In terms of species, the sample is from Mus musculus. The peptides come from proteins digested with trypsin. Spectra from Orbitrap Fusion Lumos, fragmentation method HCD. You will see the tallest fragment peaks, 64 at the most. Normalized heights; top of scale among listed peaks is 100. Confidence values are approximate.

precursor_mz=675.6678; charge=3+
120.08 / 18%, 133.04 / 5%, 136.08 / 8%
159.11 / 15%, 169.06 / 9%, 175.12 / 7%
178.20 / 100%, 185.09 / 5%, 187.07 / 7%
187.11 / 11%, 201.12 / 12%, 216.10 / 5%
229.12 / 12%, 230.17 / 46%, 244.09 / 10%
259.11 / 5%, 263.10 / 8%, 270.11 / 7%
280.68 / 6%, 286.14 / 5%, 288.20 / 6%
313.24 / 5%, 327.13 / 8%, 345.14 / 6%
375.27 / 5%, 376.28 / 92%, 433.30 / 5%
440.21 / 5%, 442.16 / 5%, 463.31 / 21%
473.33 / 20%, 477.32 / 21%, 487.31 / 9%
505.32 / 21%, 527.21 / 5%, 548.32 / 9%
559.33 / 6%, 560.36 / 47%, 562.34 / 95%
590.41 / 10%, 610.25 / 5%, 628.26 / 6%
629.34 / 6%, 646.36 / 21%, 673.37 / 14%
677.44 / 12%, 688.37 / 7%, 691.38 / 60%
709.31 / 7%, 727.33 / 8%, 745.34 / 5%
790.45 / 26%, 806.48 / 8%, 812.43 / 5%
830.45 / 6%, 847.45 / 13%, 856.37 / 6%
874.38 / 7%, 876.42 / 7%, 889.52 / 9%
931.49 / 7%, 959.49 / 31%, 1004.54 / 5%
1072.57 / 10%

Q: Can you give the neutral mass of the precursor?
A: By the relation M = (m/z − 1.00728) × 3, M is 2023.982 Da.

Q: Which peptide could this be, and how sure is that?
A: SVGDGETVEFDVVEGEK(+229.16), probability 0.99

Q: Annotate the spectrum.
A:
y_3	562.34
y_1	376.28
y_4	691.38
cleaved tag	230.17
y_5	790.45
y_2	505.32
immonium F	120.08
a_2	159.11
y_4-H2O	673.37
VE internal	229.12
TV internal	201.12
b_2	187.11
y_6	889.52
y_2-H2O	487.31
GE-H2O internal	169.06
b_8-H2O	727.33
FD internal	263.10
GE internal	187.07
b_9	874.38
b_9-H2O	856.37
b_7-H2O	628.26
y_7	1004.54
b_6-H2O	527.21
b_8	745.34
VEG internal	286.14

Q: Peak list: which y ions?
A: y1, y2, y3, y4, y5, y6 and y7.

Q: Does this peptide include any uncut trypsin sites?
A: The peptide contains none.